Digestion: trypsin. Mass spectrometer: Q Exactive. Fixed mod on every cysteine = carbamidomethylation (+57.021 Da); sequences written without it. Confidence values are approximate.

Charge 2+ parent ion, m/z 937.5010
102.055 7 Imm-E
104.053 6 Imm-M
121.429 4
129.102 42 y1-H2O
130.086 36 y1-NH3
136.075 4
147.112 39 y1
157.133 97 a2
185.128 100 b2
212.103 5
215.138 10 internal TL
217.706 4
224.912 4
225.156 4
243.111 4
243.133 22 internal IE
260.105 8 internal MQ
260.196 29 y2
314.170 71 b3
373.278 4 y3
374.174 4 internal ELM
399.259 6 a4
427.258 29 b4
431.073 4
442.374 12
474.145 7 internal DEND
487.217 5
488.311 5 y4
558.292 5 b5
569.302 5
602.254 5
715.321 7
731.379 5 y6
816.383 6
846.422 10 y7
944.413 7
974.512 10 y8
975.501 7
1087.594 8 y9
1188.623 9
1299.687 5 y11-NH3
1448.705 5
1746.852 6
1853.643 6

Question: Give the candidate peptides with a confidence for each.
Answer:
1. AIELMQTLKDENDLLK, 99%

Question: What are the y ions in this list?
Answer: y1, y2, y3, y4, y6, y7, y8 and y9.

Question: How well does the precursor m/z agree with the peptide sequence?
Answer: Using the theoretical m/z of 937.5006, one obtains an error of +0.4 ppm.

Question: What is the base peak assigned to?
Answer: At m/z 185.128: b2, corresponding to the first 2 residues (AI), charge 1+.